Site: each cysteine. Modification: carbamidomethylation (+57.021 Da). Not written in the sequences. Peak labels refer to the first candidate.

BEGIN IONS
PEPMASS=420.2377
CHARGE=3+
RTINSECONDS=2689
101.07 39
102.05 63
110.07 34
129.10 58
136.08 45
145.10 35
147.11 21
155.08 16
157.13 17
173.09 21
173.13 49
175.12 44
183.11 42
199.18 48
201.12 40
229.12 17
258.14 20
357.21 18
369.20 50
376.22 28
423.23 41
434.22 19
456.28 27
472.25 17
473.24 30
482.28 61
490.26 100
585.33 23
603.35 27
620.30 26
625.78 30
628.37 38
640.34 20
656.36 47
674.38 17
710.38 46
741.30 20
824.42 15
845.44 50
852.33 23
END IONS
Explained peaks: y1 +K = 147.11; y3 +TQ = 376.22; y4 +N = 490.26; y5 +I = 603.35; y6 +A = 674.38; b3 +DKL = 357.21; b4 +V = 456.28; b5 +E = 585.33; b6 +A = 656.36; y1-H2O = 129.10; y2-NH3 = 258.14; y4-H2O = 472.25; y4-NH3 = 473.24; imm(Q) = 101.07; imm(E) = 102.05
Call: DKLVEAINTQK (confidence 99%)
Calculated monoisotopic mass: 1257.6929 Da
Bond coverage: 7 of 10
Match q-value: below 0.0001
Protein: 2,3-bisphosphoglycerate-independent phosphoglycerate mutase (gpmI, A0A6N2X3N5)
Location: 374-384
Residues whose order the peaks leave open: D1-L3, T9-Q10
Apparently also in the isolation window: VESLCEHNPMLGHR [z=4] - y1 = 175.12; b2 = 229.12; y3 = 369.20; y4 = 482.28; y6 = 710.38; y7 = 824.42

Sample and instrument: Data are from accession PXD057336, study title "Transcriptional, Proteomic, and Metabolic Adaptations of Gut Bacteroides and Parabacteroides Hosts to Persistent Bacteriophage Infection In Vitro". Peptides were generated by digestion with trypsin. MS instrument: Orbitrap Exploris 480 | fragmentation: HCD.